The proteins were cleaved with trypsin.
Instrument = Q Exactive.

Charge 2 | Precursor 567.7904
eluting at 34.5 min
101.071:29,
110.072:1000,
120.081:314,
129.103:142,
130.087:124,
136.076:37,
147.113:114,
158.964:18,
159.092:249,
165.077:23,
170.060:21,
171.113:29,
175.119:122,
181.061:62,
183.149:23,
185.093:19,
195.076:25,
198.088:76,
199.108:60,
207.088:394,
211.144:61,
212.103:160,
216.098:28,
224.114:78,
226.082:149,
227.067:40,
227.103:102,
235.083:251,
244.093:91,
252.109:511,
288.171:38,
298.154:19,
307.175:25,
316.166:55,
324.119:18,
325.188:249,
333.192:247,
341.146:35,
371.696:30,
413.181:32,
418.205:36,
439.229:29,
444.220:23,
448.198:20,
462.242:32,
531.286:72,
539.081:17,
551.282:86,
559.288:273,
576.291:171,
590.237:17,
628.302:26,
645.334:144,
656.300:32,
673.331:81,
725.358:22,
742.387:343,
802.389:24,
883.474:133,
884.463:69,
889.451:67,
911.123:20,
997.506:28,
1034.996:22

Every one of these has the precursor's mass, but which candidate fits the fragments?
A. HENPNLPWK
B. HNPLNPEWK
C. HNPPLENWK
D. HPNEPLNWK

Result: B, HNPLNPEWK.

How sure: 99%
Peak annotations: 110.07 is Imm-H, 129.10 is y1-H2O+, 130.09 is y1-NH3+, 147.11 is y1+, 159.09 is Imm-W, 183.15 is int. PL-CO, 199.11 is int. PE-CO, 211.14 is int. PL, 212.10 is int. NP, 224.11 is a2+, 227.10 is int. PE, 235.08 is b2-NH3+, 252.11 is b2+, 316.17 is y2-NH3+, 325.19 is int. NPL, 333.19 is y2+, 341.15 is int. NPE, 413.18 is int. PEW, 439.23 is int. NPLN, 444.22 is y3-H2O+, 462.24 is b4+, 551.28 is int. PLNPE, 559.29 is y4+, 576.29 is b5+, 656.30 is y5-NH3+, 673.33 is b6+, 802.39 is b7+, 883.47 is y7+, 997.51 is y8+
Probable second peptide in the scan: QDFPNINER (2+, m/z 566.77): 175.12 is y1+, 244.09 is b2+, 418.21 is y3+, 531.29 is y4+, 645.33 is y5+, 742.39 is y6+, 889.45 is y7+